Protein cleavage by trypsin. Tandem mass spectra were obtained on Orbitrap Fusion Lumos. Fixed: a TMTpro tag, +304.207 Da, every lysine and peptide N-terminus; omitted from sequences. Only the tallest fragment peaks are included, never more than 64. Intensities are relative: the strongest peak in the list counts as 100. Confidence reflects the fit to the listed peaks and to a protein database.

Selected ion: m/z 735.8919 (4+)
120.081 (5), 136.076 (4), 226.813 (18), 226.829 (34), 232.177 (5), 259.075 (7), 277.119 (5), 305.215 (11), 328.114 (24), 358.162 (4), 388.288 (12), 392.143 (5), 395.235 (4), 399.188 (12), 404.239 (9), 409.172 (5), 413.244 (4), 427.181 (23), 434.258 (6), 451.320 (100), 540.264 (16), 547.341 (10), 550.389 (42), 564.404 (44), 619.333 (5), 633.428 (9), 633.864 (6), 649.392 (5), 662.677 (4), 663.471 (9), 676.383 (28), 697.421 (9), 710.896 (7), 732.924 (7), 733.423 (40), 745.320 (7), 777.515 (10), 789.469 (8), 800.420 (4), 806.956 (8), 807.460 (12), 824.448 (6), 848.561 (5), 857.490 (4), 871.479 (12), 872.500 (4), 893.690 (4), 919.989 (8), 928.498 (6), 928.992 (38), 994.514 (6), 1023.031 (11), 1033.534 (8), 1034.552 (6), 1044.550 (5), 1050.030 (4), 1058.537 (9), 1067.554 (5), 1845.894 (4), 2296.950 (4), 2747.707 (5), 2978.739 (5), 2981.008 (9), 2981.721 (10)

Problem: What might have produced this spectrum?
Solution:
- EIELEDKFEN[Deamidated]MGAQM[Oxidation]VK: good, 95%

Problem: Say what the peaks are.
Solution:
mz,ion
451.32,y1+
550.39,y2+
697.42,y3+
413.24,y4++
434.26,b1+
547.34,b2+
676.38,b3+
789.47,b4+
1033.53,b6+
733.42,b7++
806.96,b8++
871.48,b9++
928.99,b10++
994.51,b11++
1023.03,b12++
1058.54,b13++
633.43,y3-CH4SO+
1067.55,y7-NH3+
919.99,b10-H2O++
1050.03,b13-NH3++
277.12,internal FE
358.16,internal LED
392.14,internal FEN[Deamidated]
824.45,internal EDKF
120.08,imm(F)
305.22,whole tag
807.46,b8++ 13C

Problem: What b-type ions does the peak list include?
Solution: b1, b2, b3, b4, b6, b7, b8, b9, b10, b11, b12 and b13.

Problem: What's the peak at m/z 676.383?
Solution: It is b3+ at m/z 676.383: the first 3 residues (EIE), charge 1+.

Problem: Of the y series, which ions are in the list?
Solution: y1, y2, y3 and y4.

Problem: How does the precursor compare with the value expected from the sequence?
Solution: The error is -1.9 ppm, given a calculated m/z of 735.8933.